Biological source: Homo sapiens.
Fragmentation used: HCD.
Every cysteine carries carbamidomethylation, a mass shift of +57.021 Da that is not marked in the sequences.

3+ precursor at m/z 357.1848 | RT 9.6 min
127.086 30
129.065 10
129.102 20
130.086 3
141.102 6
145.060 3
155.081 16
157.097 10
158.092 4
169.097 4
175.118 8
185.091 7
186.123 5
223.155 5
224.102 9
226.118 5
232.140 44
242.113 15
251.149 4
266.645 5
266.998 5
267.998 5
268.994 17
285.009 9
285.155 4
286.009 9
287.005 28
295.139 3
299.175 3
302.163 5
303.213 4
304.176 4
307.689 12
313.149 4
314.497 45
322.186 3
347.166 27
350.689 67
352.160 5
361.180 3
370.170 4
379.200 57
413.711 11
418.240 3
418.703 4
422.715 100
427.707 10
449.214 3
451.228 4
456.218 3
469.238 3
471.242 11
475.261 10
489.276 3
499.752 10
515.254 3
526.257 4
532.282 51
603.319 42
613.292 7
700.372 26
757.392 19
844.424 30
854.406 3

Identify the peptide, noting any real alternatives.
1. AGPSGPAGKDGR	99%

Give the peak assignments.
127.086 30 int. GP-CO
129.065 10 b_2
129.102 20 ?
130.086 3 ?
141.102 6 int. PA-CO
145.060 3 int. SG
155.081 16 int. GP
157.097 10 int. PS-CO
158.092 4 y_1-NH3
169.097 4 int. PA
175.118 8 y_1
185.091 7 int. PS
186.123 5 int. GK
223.155 5 ?
224.102 9 int. GPS-H2O
226.118 5 b_3
232.140 44 y_2
242.113 15 int. GPS
251.149 4 ?
266.645 5 y_5^2
266.998 5 ?
267.998 5 ?
268.994 17 ?
285.009 9 ?
285.155 4 a_4
286.009 9 ?
287.005 28 ?
295.139 3 b_4-H2O
299.175 3 ?
302.163 5 y_6^2
303.213 4 ?
304.176 4 ?
307.689 12 ?
313.149 4 b_4
314.497 45 y_10^3
322.186 3 ?
347.166 27 y_3
350.689 67 y_7^2
352.160 5 b_5-H2O
361.180 3 ?
370.170 4 b_5
379.200 57 y_8^2
413.711 11 y_9-H2O^2
418.240 3 ?
418.703 4 ?
422.715 100 y_9^2
427.707 10 ?
449.214 3 b_6-H2O
451.228 4 ?
456.218 3 ?
469.238 3 int. PAGKD
471.242 11 y_10^2
475.261 10 y_4
489.276 3 ?
499.752 10 y_11^2
515.254 3 y_5-NH3
526.257 4 int. PAGKDG
532.282 51 y_5
603.319 42 y_6
613.292 7 ?
700.372 26 y_7
757.392 19 y_8
844.424 30 y_9
854.406 3 ?